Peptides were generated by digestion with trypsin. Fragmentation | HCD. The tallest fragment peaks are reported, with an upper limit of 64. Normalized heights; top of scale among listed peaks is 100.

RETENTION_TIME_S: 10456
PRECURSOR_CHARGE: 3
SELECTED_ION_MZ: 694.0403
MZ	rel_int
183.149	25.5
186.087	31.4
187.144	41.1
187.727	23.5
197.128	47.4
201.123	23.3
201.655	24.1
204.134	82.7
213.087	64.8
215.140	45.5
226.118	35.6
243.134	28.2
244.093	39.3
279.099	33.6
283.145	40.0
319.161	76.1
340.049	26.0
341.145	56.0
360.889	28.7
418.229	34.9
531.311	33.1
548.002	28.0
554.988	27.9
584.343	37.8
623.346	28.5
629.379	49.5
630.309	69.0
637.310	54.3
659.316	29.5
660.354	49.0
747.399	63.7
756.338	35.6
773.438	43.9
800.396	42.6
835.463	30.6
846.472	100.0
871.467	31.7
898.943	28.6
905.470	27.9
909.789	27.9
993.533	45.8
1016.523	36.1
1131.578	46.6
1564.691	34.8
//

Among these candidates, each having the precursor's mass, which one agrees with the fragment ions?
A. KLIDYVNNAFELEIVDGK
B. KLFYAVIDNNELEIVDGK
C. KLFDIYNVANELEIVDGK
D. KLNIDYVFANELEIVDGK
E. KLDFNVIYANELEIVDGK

D, KLNIDYVFANELEIVDGK. Matched b and y ions by option: 7 for A, 8 for B, 8 for C, 11 for D and 8 for E.

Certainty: 99%
Peak assignments: {"y_2": 204.134, "y_3": 319.161, "y_4": 418.229, "y_5": 531.311, "b_5": 584.343, "y_6": 660.354, "b_6": 747.399, "y_7": 773.438, "b_7": 846.472, "b_8": 993.533, "y_9": 1016.523}